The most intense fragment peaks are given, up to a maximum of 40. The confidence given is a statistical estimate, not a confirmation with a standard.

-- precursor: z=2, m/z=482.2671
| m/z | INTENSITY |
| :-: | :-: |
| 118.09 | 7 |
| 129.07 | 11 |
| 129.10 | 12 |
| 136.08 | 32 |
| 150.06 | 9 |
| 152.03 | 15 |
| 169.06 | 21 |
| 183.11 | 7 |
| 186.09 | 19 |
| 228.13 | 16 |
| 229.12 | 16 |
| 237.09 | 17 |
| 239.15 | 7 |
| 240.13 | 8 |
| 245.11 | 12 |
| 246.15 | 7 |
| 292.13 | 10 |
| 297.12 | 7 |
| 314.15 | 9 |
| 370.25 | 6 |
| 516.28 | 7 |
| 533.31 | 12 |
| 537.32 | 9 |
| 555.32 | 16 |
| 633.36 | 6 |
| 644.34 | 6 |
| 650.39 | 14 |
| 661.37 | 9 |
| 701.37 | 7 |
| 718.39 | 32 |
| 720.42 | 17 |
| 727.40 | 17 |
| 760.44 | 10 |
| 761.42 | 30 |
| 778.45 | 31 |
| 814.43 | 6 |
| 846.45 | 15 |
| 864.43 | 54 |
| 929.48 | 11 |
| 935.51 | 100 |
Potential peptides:
#1 GQQKLYQV, 99%
Modified residues: none
Chemical formula: C43H70N12O13
Calculated monoisotopic mass: 962.5185 Da
Matched intensity: 49%
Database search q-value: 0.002
Protein match: Enhancer of filamentation 1 (NEDD9, Q14511)
Position in protein: 87-94
Taxon: Homo sapiens
Measured neutral mass: 962.520 Da
Residues whose order the peaks leave open: G1-Q2, K4-L5
Annotated peaks:
* 118.09 = y(1)
* 246.15 = y(2)
* 650.39 = y(5)
* 778.45 = y(6)
* 186.09 = b(2)
* 314.15 = b(3)
* 555.32 = b(5)
* 718.39 = b(6)
* 846.45 = b(7)
* 228.13 = y(2)-H2O
* 229.12 = y(2)-NH3
* 633.36 = y(5)-NH3
* 761.42 = y(6)-NH3
* 169.06 = b(2)-NH3
* 297.12 = b(3)-NH3
* 537.32 = b(5)-H2O
* 701.37 = b(6)-NH3
* 292.13 = int. YQ
* 370.25 = int. QKL
* 533.31 = int. QKLY
* 136.08 = immonium Y

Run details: Species: Homo sapiens. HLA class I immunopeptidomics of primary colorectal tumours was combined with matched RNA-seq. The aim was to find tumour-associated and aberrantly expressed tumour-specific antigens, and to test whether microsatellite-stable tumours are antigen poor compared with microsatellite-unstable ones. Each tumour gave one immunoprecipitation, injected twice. Sample details: material: primary tumor tissue (colon); clinical group: colorectal adenocarcinoma; extract: HLA class I peptides (W6/32 immunoprecipitation). Take into account that no protease digestion was applied to these peptides. Acquisition was done on Orbitrap Ascend.